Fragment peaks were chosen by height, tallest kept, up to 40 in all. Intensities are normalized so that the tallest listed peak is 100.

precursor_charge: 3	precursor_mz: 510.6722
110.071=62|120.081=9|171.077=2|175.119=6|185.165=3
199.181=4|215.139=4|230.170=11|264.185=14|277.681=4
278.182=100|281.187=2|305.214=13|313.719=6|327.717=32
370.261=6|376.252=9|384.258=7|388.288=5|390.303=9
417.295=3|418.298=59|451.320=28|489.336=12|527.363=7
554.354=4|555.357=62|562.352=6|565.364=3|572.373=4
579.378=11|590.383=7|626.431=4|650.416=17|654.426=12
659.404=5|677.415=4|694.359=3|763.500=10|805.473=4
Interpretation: [TMTpro]-IHVILAQK[TMTpro]
Probability correct: 0.99
Formula: C59[13C]14H126N14[15N]4O16 | Share of listed intensity explained: 77% | Cleavages seen: 7 of 7 | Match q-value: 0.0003 | From protein: Mini-chromosome maintenance complex-binding protein (MCMBP, Q9BTE3) | Position in protein: 307-314 | Precursor neutral mass: 1528.995 Da
Matched peaks: 110.07 = imm(H), 278.18 = b2++, 305.21 = intact tag, 327.72 = b3++, 384.26 = b4++, 390.30 = a1, 418.30 = b1, 451.32 = y1, 527.36 = a2, 555.36 = b2, 562.35 = y2-NH3, 579.38 = y2, 626.43 = a3, 650.42 = y3, 654.43 = b3, 763.50 = y4

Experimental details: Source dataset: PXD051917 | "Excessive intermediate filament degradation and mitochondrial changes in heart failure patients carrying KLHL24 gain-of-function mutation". The sample material stems from Homo sapiens. Digested with trypsin. Tandem mass spectra were obtained on Orbitrap Exploris 480 by means of HCD fragmentation.